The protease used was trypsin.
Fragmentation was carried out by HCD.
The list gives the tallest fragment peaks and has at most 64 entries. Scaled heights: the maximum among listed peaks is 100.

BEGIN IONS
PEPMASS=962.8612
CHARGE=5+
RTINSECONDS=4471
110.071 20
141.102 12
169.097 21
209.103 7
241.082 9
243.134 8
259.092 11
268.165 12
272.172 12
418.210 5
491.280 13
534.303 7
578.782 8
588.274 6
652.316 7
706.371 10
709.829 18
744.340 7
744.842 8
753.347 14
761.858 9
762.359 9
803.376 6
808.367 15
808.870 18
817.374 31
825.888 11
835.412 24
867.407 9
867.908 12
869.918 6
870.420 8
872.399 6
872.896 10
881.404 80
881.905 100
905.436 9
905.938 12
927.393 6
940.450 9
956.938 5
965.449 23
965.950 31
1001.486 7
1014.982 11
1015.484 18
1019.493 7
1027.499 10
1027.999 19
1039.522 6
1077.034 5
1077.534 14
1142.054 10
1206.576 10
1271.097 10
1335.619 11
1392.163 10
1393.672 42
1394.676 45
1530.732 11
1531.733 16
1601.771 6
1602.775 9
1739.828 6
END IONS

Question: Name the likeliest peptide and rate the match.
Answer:
  [TMTpro]-ADSQEPSHFDSQQPAVLEEEEVMIAHAHPQEVYNEYVPR (prob. 99%)

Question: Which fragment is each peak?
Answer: 110.071 is imm H; 141.102 is internal PA-CO; 169.097 is internal PA; 209.103 is internal AH; 241.082 is internal EE-H2O; 243.134 is internal LE; 259.092 is internal EE; 268.165 is internal PAV; 272.172 is y2; 491.280 is b2; 534.303 is y4; 578.782 is b8^2+; 652.316 is b9^2+; 706.371 is b4; 709.829 is b10^2+; 744.340 is b11-H2O^2+; 744.842 is b11-H2O^2+ isotope; 753.347 is b11^2+; 808.367 is b12-H2O^2+; 808.870 is b12-H2O^2+ isotope; 817.374 is b12^2+; 835.412 is b5; 869.918 is y14^2+; 870.420 is y14^2+ isotope; 872.399 is b13-H2O^2+; 872.896 is b13-NH3^2+; 881.404 is b13^2+; 881.905 is b13^2+ isotope; 905.436 is y15^2+; 905.938 is y15^2+ isotope; 940.450 is y7; 956.938 is b15-NH3^2+; 965.449 is b15^2+; 965.950 is b15^2+ isotope; 1001.486 is b7-H2O; 1014.982 is b16^2+; 1015.484 is b16^2+ isotope; 1019.493 is b7; 1027.499 is y17^2+; 1027.999 is y17^2+ isotope; 1039.522 is y8; 1077.034 is y18^2+; 1393.672 is y11; 1394.676 is y11 isotope; 1530.732 is y12; 1531.733 is y12 isotope; 1601.771 is y13; 1602.775 is y13 isotope

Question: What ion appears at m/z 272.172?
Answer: m/z 272.172 corresponds to y2, i.e. the last 2 residues (PR), charge 1+.

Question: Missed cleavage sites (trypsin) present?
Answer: The peptide contains none.

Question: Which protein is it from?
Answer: Zinc transporter ZIP6 (SLC39A6, Q13433), residues 496 to 534.